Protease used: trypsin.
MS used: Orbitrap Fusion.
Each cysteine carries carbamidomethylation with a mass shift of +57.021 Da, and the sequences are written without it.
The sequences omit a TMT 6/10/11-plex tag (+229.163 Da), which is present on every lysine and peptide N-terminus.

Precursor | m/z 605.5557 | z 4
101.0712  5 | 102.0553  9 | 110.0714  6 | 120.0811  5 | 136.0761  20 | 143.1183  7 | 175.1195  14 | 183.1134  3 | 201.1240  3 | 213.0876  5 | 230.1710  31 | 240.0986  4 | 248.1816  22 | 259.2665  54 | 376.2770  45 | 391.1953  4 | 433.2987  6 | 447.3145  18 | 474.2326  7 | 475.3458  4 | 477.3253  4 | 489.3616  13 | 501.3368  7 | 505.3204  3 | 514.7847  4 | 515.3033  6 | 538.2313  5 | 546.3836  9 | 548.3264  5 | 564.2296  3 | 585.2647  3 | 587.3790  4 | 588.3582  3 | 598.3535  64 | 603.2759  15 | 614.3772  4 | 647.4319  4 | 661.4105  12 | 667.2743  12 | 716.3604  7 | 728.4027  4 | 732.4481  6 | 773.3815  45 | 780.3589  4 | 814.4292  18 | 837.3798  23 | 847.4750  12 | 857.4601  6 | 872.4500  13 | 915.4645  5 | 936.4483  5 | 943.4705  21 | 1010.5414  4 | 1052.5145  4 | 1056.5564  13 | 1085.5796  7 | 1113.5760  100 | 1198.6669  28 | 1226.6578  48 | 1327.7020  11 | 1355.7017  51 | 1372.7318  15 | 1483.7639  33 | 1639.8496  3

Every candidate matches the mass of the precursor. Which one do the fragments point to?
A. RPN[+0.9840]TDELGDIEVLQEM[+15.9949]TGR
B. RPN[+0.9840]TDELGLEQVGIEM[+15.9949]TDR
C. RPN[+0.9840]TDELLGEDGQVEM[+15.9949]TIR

Choice B, RPN[+0.9840]TDELGLEQVGIEM[+15.9949]TDR.

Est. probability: 0.90
Could also be: R[+0.9840]PNTDELGLEQVGIEM[+15.9949]TDR (0.05)
Annotated peaks (best match): 101.0712 Imm-Q | 102.0553 Imm-E | 175.1195 y1 | 213.0876 internal PN[+0.9840] | 230.1710 tag ion | 391.1953 y3 | 474.2326 y4-CH4SO | 538.2313 y4 | 598.3535 b3 | 603.2759 y5-CH4SO | 667.2743 y5 | 716.3604 y6-CH4SO | 773.3815 y7-CH4SO | 780.3589 y6 | 814.4292 b5 | 837.3798 y7 | 872.4500 y8-CH4SO | 936.4483 y8 | 943.4705 b6 | 1056.5564 b7 | 1085.5796 a8 | 1113.5760 b8 | 1198.6669 a9 | 1226.6578 b9 | 1327.7020 a10 | 1355.7017 b10 | 1483.7639 b11 | 1639.8496 b13